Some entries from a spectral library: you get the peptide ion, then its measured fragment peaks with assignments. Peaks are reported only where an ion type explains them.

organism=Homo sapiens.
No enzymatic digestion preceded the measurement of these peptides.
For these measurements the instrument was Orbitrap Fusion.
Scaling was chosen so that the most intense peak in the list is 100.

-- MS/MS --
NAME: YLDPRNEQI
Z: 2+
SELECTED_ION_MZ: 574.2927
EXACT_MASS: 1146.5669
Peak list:
86.097; 8 = imm(L/I) / 132.103; 4 = y1 / 136.077; 29 = imm(Y)
249.162; 12 = a2 / 254.163; 1 = int. PR / 277.157; 4 = b2
392.185; 4 = b3 / 497.250; 4 = int. PRNE / 625.310; 4 = int. PRNEQ
738.393; 1 = y6-18 / 739.380; 5 = y6-17 / 756.406; 39 = y6
871.434; 13 = y7 / 888.424; 2 = b7 / 1147.584; 100 = parent
Estimated probability: 0.99

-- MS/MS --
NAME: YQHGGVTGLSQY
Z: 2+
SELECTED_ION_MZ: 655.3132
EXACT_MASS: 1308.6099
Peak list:
101.070; 1 = imm(Q) / 110.071; 2 = imm(H) / 136.075; 3 = imm(Y)
182.081; 2 = y1 / 292.129; 3 = b2 / 293.113; 3 = y2-17
310.140; 1 = y2 / 380.145; 1 = y3-17 / 397.171; 2 = y3
429.187; 1 = b3 / 642.299; 3 = b6 / 725.334; 1 = b7-18
743.347; 1 = b7 / 782.358; 2 = b8-18 / 800.368; 4 = b8
885.458; 4 = a9 / 913.451; 9 = b9 / 982.473; 3 = b10-18
1000.482; 3 = b10 / 1110.533; 3 = b11-18 / 1128.541; 8 = b11
1309.617; 100 = parent
Estimated probability: 0.99

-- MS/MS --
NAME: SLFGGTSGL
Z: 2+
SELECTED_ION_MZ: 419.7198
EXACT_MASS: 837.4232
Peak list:
86.096; 100 = imm(L/I) / 120.080; 38 = imm(F) / 132.102; 53 = y1
145.060; 5 = int. SG / 173.128; 80 = a2 / 189.123; 42 = y2
198.087; 3 = int. GGT-18 / 201.123; 30 = b2 / 205.097; 8 = int. FG
216.098; 4 = int. GGT / 262.118; 5 = int. FGG / 276.156; 10 = y3
348.191; 5 = b3 / 363.167; 3 = int. FGGT / 377.203; 5 = y4
434.225; 4 = y5 / 444.223; 4 = b5-18 / 473.237; 4 = y6-18
491.246; 13 = y6 / 545.271; 5 = b6-18 / 563.283; 3 = b6
620.303; 11 = y7-18 / 632.305; 12 = b7-18 / 638.315; 33 = y7
650.314; 5 = b7 / 689.325; 34 = b8-18 / 707.334; 23 = b8
Estimated probability: 0.99

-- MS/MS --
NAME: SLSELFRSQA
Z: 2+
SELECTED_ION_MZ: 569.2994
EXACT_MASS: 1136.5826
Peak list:
84.044; 2 = imm(E-18) / 86.096; 28 = imm(L/I) / 101.071; 2 = imm(Q)
120.081; 7 = imm(F) / 173.128; 62 = a2 / 189.087; 4 = int. SE-28
201.124; 21 = b2 / 216.098; 2 = int. SQ / 217.082; 9 = int. SE
270.145; 3 = b3-18 / 305.146; 3 = y3 / 312.156; 2 = int. LSE-18
330.166; 6 = int. LSE / 399.188; 4 = b4-18 / 417.198; 3 = b4
444.221; 2 = y4-17 / 461.246; 12 = y4 / 512.272; 3 = b5-18
530.283; 5 = b5 / 560.293; 6 = parent-18^2 / 591.289; 2 = y5-17
608.316; 46 = y5 / 659.341; 2 = b6-18 / 677.352; 2 = b6
721.399; 38 = y6 / 832.430; 2 = y7-18 / 833.449; 8 = b7
850.440; 20 = y7 / 919.460; 2 = y8-18 / 937.472; 100 = y8
1020.553; 4 = a9 / 1030.535; 4 = b9-18 / 1048.542; 11 = b9
Estimated probability: 0.99